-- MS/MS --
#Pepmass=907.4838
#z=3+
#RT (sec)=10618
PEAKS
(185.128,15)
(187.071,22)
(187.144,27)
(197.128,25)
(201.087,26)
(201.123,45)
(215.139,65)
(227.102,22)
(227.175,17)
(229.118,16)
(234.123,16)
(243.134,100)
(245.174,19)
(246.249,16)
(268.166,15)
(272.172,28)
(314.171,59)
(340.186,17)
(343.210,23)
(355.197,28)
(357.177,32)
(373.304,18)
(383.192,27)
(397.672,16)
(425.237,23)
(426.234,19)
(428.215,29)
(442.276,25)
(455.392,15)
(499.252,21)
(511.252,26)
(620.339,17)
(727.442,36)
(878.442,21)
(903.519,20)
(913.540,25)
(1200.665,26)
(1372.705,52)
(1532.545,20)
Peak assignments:
- 1372.705: y14
- 201.123: a2
- 727.442: y7
- 357.177: b3
- 428.215: b4
- 272.172: y2
- 383.192: internal-PEGV
- 1200.665: y12
- 511.252: internal-PEGVQ
- 442.276: y4
- 913.540: y9
- 343.210: y3
- 229.118: b2
- 268.166: internal-VAP
Interpretation: DLQAIAPEGVQILGDADTSVVSVVAPR, probability 0.90
Mods: none
Molecular formula: C118H198N32O41
Calculated mass: 2719.4392 Da
Bond coverage: 10 of 26
Source protein: Large ribosomal subunit protein bL25 (rplY, Q8KCQ1)

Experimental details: The sample under study is from Chlorobaculum tepidum TLS. Sample conditions: material: whole cell lysate; time: 40 hours post incubation. The peptides result from digestion with trypsin. Precursors were fragmented using HCD.